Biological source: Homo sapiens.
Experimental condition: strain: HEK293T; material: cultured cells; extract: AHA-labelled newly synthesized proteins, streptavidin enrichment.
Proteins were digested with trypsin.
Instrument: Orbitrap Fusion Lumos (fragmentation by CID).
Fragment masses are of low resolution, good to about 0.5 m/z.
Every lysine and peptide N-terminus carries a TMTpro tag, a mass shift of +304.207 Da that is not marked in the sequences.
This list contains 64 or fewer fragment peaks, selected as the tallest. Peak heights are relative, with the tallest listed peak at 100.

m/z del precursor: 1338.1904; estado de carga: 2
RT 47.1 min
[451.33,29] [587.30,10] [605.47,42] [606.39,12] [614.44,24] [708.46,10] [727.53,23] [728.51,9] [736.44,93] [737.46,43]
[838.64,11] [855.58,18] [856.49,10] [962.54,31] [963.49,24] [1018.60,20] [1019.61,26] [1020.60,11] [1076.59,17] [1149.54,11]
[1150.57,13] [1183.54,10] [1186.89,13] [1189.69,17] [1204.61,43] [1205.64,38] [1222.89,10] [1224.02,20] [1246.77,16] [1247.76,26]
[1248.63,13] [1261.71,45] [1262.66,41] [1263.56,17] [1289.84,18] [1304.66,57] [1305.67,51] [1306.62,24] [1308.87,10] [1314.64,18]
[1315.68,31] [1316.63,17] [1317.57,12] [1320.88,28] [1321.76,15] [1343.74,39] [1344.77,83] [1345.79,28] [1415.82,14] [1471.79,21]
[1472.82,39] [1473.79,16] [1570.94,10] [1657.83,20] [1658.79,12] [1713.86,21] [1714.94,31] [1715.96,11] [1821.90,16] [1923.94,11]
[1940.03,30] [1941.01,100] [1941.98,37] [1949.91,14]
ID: ATQMPEGGQGAPPMYQLYK
Confidence: very strong
Chemical formula: C107[13C]14H189N25[15N]4O34S2
Theoretical neutral mass: 2674.3744 Da
Mass error: -3.1 ppm
Share of listed intensity explained: 54%
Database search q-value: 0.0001
Protein match: DNA-dependent protein kinase catalytic subunit (PRKDC, P78527)
Position in protein: 945-963
Taxon: Homo sapiens
Neutral mass: 2674.366 Da
Residues the ladder does not order: T2-Q3, P5-E6
Peak labels:
- y1, 451.33
- b3-18, 587.30
- b3, 605.47
- b3 M+1, 606.39
- y2, 614.44
- a4, 708.46
- y3, 727.53
- y3 M+1, 728.51
- b4, 736.44
- b4 M+1, 737.46
- y4-17, 838.64
- y4, 855.58
- y4 M+1, 856.49
- b6, 962.54
- b6 M+1, 963.49
- y5, 1018.60
- b7, 1019.61
- b7 M+1, 1020.60
- b8, 1076.59
- y6, 1149.54
- y18^2, 1150.57
- b9, 1204.61
- b9 M+1, 1205.64
- y7, 1246.77
- b10, 1261.71
- b10 M+1, 1262.66
- b11-18, 1314.64
- b11-17, 1315.68
- b11-17 M+1, 1316.63
- y8, 1343.74
- y10, 1471.79
- b14, 1657.83
- b14 M+1, 1658.79
- y13, 1713.86
- y15, 1940.03